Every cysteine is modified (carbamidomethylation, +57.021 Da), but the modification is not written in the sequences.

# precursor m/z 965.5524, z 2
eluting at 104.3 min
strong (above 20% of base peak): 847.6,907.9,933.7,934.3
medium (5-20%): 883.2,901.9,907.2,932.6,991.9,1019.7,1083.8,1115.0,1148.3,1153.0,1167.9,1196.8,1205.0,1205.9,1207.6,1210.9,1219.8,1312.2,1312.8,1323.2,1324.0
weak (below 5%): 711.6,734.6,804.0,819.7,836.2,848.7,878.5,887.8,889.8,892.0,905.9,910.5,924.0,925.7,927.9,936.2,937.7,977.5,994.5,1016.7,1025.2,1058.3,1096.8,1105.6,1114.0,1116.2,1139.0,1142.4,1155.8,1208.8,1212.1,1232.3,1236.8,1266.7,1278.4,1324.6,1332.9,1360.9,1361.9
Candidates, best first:
1. YRFPAVLPQM(ox)PLQLIK | 0.90
PTMs: oxidation on M10
Calculated monoisotopic mass: 1929.0910 Da
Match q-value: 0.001
Fragment matches: 711.6 [y6]; 1083.8 [y9]; 1196.8 [y10]; 734.6 [b6]; 847.6 [b7]; 1219.8 [b10]; 848.7 [b7 isotope]

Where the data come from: The sample was obtained from Gallus gallus. Freeze-dried vitelline membranes solubilised in SDS/β-mercaptoethanol, pooled, short SDS-PAGE concentration, in-gel trypsin digestion, C18 desalting; nanoLC (50 cm C18, 120 min gradient) on LTQ Orbitrap Velos Pro; XIC label-free quantification. Protease used: trypsin. What were the spectra measured on? LTQ Orbitrap Velos. Low-resolution MS/MS; allow 0.5 m/z on fragment masses.